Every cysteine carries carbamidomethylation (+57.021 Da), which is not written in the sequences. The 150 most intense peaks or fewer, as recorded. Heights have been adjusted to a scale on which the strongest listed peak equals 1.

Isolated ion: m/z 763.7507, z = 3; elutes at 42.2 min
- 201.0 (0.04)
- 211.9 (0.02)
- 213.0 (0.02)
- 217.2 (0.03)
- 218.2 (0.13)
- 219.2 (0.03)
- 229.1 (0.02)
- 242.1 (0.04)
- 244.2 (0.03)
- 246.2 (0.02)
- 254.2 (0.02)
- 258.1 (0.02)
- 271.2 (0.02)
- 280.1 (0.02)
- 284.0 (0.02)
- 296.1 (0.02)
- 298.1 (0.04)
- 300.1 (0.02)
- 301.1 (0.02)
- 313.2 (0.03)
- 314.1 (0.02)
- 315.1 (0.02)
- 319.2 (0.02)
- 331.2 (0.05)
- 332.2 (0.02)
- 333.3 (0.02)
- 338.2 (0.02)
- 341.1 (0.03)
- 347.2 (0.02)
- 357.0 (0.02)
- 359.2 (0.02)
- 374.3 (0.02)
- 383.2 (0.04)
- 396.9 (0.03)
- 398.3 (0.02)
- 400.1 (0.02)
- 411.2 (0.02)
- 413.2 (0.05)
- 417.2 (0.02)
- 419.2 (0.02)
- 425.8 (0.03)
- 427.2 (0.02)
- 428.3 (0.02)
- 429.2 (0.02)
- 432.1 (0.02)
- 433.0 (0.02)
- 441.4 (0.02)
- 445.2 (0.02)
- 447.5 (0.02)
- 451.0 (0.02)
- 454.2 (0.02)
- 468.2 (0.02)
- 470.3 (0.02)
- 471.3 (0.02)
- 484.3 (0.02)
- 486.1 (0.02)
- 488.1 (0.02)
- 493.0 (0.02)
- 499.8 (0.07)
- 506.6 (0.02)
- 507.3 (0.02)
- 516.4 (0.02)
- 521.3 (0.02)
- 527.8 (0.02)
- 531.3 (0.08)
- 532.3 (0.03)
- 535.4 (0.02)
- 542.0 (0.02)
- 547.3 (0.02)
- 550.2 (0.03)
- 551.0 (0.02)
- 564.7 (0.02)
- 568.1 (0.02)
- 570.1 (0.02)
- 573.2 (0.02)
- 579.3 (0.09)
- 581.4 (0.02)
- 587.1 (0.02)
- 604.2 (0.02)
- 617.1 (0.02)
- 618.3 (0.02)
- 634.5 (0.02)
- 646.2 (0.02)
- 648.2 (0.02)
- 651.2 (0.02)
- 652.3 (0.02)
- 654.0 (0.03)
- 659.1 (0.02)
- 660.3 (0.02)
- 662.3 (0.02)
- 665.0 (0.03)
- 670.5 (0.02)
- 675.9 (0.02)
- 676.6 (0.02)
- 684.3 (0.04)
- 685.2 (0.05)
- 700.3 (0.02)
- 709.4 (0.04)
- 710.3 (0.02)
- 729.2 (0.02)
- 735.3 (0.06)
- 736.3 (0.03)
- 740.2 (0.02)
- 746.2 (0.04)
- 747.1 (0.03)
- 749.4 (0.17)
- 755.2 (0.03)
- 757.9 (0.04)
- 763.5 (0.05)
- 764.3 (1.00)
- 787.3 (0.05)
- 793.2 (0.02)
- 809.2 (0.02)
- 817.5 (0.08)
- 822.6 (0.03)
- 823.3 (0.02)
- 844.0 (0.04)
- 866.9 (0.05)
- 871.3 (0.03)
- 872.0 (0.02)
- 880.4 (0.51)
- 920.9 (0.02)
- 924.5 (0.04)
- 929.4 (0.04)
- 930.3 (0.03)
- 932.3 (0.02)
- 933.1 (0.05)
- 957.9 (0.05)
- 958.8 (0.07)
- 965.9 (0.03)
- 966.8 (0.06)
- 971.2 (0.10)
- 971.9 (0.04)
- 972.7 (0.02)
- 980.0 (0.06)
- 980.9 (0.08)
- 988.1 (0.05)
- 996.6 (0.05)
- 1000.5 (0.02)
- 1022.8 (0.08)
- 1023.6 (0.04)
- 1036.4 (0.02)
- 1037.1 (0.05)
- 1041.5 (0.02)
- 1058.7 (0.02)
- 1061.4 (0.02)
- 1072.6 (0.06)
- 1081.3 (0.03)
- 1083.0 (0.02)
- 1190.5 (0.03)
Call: RRPGIIVGYSGPNEFDVTIAK 0.99
Modifications: none | Calculated mass: 2288.2277 Da | Precursor mass error: +1.1 ppm | Matched intensity: 22% | Backbone bonds with an ion: 6 of 20 | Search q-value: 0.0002 | Source protein: PemK domain protein (zpaH, S5E0Y1) | Location: 20-40 | Precursor neutral mass: 2288.230 Da | Order not fixed by the main ion series: R1-S10, P12-E14, F15-D16, V17-T18, A20-K21
Peak labels: y(2) 218.2, y(3) 331.2, y(5) 531.3, y(11) 1190.5, b(11)(2+) 579.3, b(14)(3+) 499.8, b(16)(2+) 880.4, b(18)-18(2+) 971.2, y(14)(2+) or b(14)(2+) 749.4, p-18(3+) 757.9, y(5) isotope 532.3

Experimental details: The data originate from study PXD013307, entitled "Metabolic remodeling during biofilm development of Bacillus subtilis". Sample origin: Bacillus subtilis subsp. subtilis NCIB 3610 = ATCC 6051 = DSM 10. The sample: strain: NCIB 3610; material: pellicle biofilm cells; time: 28 h. The digesting enzyme was trypsin. Fragmentation | HCD. The fragment scans are low resolution (about ±0.5 m/z).